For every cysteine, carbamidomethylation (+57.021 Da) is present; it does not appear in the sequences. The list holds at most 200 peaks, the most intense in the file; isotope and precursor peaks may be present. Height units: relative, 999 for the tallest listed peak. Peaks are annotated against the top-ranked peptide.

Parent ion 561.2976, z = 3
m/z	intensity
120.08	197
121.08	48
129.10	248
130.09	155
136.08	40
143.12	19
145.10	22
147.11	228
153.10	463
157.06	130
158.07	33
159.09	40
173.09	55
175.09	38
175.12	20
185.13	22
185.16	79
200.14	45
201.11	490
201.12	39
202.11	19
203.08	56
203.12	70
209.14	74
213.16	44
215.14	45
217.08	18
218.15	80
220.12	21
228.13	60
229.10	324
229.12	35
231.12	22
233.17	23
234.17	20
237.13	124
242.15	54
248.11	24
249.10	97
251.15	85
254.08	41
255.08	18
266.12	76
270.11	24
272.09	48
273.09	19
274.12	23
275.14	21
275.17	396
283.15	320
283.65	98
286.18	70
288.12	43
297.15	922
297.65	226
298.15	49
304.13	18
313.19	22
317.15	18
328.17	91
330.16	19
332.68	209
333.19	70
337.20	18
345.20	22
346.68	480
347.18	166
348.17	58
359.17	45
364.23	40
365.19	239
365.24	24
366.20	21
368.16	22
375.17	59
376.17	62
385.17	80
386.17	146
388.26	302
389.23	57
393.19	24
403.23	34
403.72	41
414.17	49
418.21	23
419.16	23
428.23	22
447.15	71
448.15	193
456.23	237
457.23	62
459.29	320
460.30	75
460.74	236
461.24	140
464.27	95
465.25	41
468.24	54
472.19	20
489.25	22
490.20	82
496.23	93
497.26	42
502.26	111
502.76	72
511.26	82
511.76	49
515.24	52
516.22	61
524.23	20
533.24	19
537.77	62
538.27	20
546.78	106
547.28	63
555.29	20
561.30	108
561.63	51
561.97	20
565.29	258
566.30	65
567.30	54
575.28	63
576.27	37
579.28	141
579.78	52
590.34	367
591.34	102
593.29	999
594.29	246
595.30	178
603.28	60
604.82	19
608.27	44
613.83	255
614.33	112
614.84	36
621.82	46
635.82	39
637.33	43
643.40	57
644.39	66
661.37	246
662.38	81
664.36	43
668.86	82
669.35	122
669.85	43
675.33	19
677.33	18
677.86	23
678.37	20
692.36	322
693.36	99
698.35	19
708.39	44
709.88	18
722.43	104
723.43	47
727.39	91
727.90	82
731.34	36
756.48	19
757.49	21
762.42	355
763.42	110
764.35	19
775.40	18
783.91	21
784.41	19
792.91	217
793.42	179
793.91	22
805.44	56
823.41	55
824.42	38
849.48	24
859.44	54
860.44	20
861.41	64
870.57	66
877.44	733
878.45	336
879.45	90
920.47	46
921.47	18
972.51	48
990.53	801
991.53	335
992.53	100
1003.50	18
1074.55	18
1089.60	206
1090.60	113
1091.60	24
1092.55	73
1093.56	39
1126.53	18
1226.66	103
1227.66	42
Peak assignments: 129.10 [y1-H2O], 130.09 [y1-NH3], 145.10 [internal TA-CO], 147.11 [y1], 173.09 [internal TA], 175.09 [internal AM-CO], 185.13 [internal AL], 185.16 [internal VI-CO], 200.14 [y2-H2O], 201.11 [a2], 201.12 [y2-NH3], 202.11 [a2 M+1], 203.08 [internal AM], 203.12 [internal MV-CO], 209.14 [internal HV-CO], 213.16 [internal VI], 217.08 [internal DT], 218.15 [y2], 228.13 [internal VQ], 229.10 [b2], 229.12 [internal ID], 231.12 [internal MV], 237.13 [internal HV], 242.15 [internal ALG], 266.12 [internal QH], 270.11 [internal DTA-H2O], 274.12 [internal AMA], 275.17 [y3], 288.12 [internal DTA], 297.15 [b5++], 297.65 [b5++ M+1], 298.15 [b5++ M+2], 304.13 [internal TAM], 313.19 [internal ALGA], 328.17 [b3], 330.16 [internal IDT], 346.68 [b6++], 347.18 [b6++ M+1], 359.17 [internal MVQ], 365.19 [internal VQH], 366.20 [internal VQH M+1], 375.17 [internal TAMA], 388.26 [y4], 403.23 [b7++], 419.16 [internal DTAM], 428.23 [a4], 456.23 [b4], 457.23 [b4 M+1], 459.29 [y5], 460.30 [y5 M+1], 460.74 [b8++], 461.24 [b8++ M+1], 464.27 [internal VQHV], 465.25 [internal HVID], 496.23 [internal MVQH], 502.26 [b9-H2O++], 502.76 [b9-H2O++ M+1], 511.26 [b9++], 511.76 [b9++ M+1], 537.77 [b10-H2O++], 538.27 [b10-H2O++ M+1], 546.78 [b10++], 547.28 [b10++ M+1], 555.29 [prec-H2O+++], 561.30 [prec+++], 561.63 [prec+++ M+1], 561.97 [prec+++ M+2], 565.29 [a5], 566.30 [a5 M+1], 575.28 [b5-H2O], 576.27 [b5-H2O M+1], 590.34 [y6], 591.34 [y6 M+1], 593.29 [b5], 594.29 [b5 M+1], 595.30 [b5 M+2], 604.82 [y12-H2O++], 613.83 [y12++], 614.33 [y12++ M+1], 614.84 [y12++ M+2], 661.37 [y7], 662.38 [y7 M+1], 664.36 [a6], 668.86 [y13-H2O++], 669.35 [y13-NH3++], 669.85 [y13-NH3++ M+1], 675.33 [b6-NH3], 677.86 [y13++], 678.37 [y13++ M+1], 692.36 [b6], 693.36 [b6 M+1], 727.39 [y14++], 727.90 [y14++ M+1], 762.42 [y8], 763.42 [y8 M+1], 783.91 [y15-H2O++], 784.41 [y15-H2O++ M+1], 792.91 [y15++], 793.42 [y15++ M+1], 793.91 [y15++ M+2], 805.44 [b7], 859.44 [y9-H2O], 860.44 [y9-H2O M+1], 877.44 [y9], 878.45 [y9 M+1], 879.45 [y9 M+2], 920.47 [b8], 921.47 [b8 M+1], 972.51 [y10-H2O], 990.53 [y10], 991.53 [y10 M+1], 992.53 [y10 M+2], 1003.50 [b9-H2O], 1074.55 [b10-H2O], 1089.60 [y11], 1090.60 [y11 M+1], 1091.60 [y11 M+2], 1092.55 [b10], 1093.56 [b10 M+1], 1226.66 [y12], 1227.66 [y12 M+1]
Call: PMVQHVIDTAMALGAK
Assignment confidence: firm, 99%
Modifications: none
Calculated mass: 1680.8691 Da
Backbone bonds with an ion: 15 of 15
Protein match: Bifunctional protein GlmU (glmU, Q7NA96)
Taxon: Photorhabdus laumondii
Measured neutral mass: 1680.871 Da

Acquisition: The sample was sourced from Photorhabdus laumondii. Protease: trypsin. Mass spectrometer used: Q Exactive.